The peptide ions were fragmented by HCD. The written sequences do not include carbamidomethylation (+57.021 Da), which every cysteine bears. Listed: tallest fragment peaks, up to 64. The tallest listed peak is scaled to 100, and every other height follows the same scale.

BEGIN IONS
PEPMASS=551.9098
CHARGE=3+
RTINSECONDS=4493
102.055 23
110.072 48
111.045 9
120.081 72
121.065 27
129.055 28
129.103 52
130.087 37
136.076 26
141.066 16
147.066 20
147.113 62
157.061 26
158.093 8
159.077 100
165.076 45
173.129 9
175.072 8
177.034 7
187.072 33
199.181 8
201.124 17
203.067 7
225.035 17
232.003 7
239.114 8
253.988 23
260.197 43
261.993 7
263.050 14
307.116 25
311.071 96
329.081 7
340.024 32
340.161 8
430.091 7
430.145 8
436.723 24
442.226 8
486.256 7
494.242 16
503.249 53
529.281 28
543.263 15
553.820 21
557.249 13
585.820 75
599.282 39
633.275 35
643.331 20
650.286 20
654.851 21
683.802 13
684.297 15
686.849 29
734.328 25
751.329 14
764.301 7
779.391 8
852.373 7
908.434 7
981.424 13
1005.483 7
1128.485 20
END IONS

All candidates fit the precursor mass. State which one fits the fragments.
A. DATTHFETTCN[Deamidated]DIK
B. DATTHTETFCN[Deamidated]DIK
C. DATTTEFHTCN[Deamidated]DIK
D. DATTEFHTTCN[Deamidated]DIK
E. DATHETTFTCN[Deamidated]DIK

Answer: A, DATTHFETTCN[Deamidated]DIK. For the b and y ions, the match counts are 11 for A, 8 for B, 8 for C, 9 for D and 7 for E.

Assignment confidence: almost certain, 99%
Interpreted peaks:
ion	m/z
y(1)	147.113
y(2)	260.197
y(5)	650.286
y(6)	751.329
y(7)	852.373
y(8)	981.424
y(9)	1128.485
y(10)^2	633.275
y(11)^2	683.802
y(12)^2	734.328
b(2)	187.072
y(1)-H2O	129.103
y(1)-NH3	130.087
a(2)	159.077
int. TTH	340.161
imm E	102.055
imm H	110.072
imm F	120.081